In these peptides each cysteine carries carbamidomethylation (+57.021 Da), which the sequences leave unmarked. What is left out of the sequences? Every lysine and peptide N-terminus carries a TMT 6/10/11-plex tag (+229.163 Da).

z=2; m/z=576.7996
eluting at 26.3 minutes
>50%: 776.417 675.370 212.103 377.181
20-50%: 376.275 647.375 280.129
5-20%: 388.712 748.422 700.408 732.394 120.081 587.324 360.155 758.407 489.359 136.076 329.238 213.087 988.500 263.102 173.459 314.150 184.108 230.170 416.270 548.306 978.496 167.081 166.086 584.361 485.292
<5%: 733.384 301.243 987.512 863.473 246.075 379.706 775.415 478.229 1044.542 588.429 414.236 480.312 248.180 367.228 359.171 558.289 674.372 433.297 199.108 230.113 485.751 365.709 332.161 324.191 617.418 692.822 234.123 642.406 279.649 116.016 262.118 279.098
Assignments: {"166.086": "y1", "280.129": "y2", "377.181": "y3", "478.229": "y4", "329.238": "b1", "416.270": "b2", "675.370": "b4", "776.417": "b5", "987.512": "b7", "262.118": "y2-H2O", "263.102": "y2-NH3", "359.171": "y3-H2O", "360.155": "y3-NH3", "558.289": "b3-H2O", "758.407": "b5-H2O", "301.243": "a1", "548.306": "a3", "647.375": "a4", "748.422": "a5", "184.108": "PN-CO internal", "199.108": "TP internal", "212.103": "PN internal", "120.081": "Imm-F", "230.170": "intact tag"}
Assignment: VSCVTPNF
Assignment confidence: 99%
Formula: C48[13C]4H82N11[15N]O15S
Calculated mass: 1151.5848 Da
Share of listed intensity explained: 64%
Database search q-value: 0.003
Measured neutral mass: 1151.585 Da

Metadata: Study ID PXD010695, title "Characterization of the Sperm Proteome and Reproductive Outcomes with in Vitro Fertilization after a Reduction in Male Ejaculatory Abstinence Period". The sample was taken from Homo sapiens. Conditions of this sample: material: sperm from semen; clinical group: normal. Protease: trypsin. Acquired on Orbitrap Fusion with HCD.